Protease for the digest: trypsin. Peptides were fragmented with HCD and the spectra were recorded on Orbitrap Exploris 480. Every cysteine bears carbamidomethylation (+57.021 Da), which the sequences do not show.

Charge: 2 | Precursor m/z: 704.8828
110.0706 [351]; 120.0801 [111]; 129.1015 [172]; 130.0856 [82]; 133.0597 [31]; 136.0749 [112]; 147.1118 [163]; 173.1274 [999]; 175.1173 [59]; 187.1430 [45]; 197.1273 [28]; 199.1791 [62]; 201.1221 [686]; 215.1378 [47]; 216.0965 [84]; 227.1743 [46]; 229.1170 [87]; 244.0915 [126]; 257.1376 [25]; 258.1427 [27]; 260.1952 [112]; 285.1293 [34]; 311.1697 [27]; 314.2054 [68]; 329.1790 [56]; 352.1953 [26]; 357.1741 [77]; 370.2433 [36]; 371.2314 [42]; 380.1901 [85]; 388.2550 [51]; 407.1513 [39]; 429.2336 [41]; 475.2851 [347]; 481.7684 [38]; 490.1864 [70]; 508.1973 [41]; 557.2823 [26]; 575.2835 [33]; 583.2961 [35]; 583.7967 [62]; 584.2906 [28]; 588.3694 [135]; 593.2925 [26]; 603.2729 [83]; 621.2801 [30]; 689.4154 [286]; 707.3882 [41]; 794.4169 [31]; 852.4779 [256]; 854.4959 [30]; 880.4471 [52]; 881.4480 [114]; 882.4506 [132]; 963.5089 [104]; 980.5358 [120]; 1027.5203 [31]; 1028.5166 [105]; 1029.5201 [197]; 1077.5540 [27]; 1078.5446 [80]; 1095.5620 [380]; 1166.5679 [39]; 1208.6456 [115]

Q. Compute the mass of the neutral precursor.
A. Using (m/z − 1.00728) × 2, the mass is 1407.751 Da.

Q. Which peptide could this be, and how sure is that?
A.
* SLIDQYTISQLK (99%)

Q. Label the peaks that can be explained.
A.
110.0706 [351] [?]; 120.0801 [111] [?]; 129.1015 [172] [y1-H2O]; 130.0856 [82] [y1-NH3]; 133.0597 [31] [?]; 136.0749 [112] [imm(Y)]; 147.1118 [163] [y1]; 173.1274 [999] [a2]; 175.1173 [59] [?]; 187.1430 [45] [internal-TI-CO]; 197.1273 [28] [internal-TI-H2O]; 199.1791 [62] [internal-LI-CO]; 201.1221 [686] [b2]; 215.1378 [47] [internal-TI]; 216.0965 [84] [internal-SQ]; 227.1743 [46] [internal-LI]; 229.1170 [87] [internal-ID]; 244.0915 [126] [internal-DQ]; 257.1376 [25] [?]; 258.1427 [27] [?]; 260.1952 [112] [y2]; 285.1293 [34] [?]; 311.1697 [27] [internal-ISQ-H2O]; 314.2054 [68] [b3]; 329.1790 [56] [internal-ISQ]; 352.1953 [26] [?]; 357.1741 [77] [internal-IDQ]; 370.2433 [36] [y3-H2O]; 371.2314 [42] [?]; 380.1901 [85] [?]; 388.2550 [51] [y3]; 407.1513 [39] [internal-DQY]; 429.2336 [41] [b4]; 475.2851 [347] [y4]; 481.7684 [38] [y8-H2O^2]; 490.1864 [70] [?]; 508.1973 [41] [internal-DQYT]; 557.2823 [26] [?]; 575.2835 [33] [?]; 583.2961 [35] [?]; 583.7967 [62] [?]; 584.2906 [28] [?]; 588.3694 [135] [y5]; 593.2925 [26] [?]; 603.2729 [83] [?]; 621.2801 [30] [?]; 689.4154 [286] [y6]; 707.3882 [41] [?]; 794.4169 [31] [?]; 852.4779 [256] [y7]; 854.4959 [30] [?]; 880.4471 [52] [?]; 881.4480 [114] [?]; 882.4506 [132] [?]; 963.5089 [104] [y8-NH3]; 980.5358 [120] [y8]; 1027.5203 [31] [?]; 1028.5166 [105] [?]; 1029.5201 [197] [?]; 1077.5540 [27] [y9-H2O]; 1078.5446 [80] [y9-NH3]; 1095.5620 [380] [y9]; 1166.5679 [39] [?]; 1208.6456 [115] [y10]